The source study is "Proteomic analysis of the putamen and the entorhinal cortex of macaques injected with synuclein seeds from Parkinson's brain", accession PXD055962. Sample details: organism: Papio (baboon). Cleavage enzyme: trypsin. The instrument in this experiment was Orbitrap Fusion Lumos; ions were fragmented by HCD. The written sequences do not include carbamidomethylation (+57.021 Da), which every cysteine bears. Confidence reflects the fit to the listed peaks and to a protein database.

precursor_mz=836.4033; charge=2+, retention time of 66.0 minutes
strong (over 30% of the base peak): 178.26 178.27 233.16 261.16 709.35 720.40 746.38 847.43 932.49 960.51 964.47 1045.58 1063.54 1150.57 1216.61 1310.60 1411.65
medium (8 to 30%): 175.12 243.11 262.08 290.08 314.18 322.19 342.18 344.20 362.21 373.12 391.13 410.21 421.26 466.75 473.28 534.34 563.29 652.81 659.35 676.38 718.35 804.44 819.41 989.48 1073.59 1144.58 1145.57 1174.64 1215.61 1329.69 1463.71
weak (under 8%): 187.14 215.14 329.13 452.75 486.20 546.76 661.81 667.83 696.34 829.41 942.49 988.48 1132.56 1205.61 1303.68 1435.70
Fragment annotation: y1 175.12 | y2 322.19 | y3 421.26 | y4 534.34 | y6 720.40 | y8 964.47 | y9 1063.54 | y10 1150.57 | y11 1310.60 | y12 1411.65 | b2 261.16 | b3 362.21 | y10-H2O 1132.56 | b3-H2O 344.20 | a2 233.16
Possible peptides:
* FLTCSVEDGELVFR (0.99)
Error: -3.2 ppm
Intensity explained: 35%
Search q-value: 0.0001
Protein: Phytanoyl-CoA hydroxylase-interacting protein (PHYHIP, A0A096N2V5)
Position in protein: 264-277
Observed mass: 1670.792 Da
Probably co-isolated: IPQSHIQQICETILTSGENLAR, charge 3, m/z 836.77; its peaks: y4 473.28 | b5 563.29 | y6 659.35 | b6 676.38 | y7 746.38 | b7 804.44 | y8 847.43 | b8 932.49 | y9 960.51 | b9 1045.58 | y10 1073.59 | y11 1174.64 | b10 1205.61 | y12 1303.68 | b12 1435.70 | y13 1463.71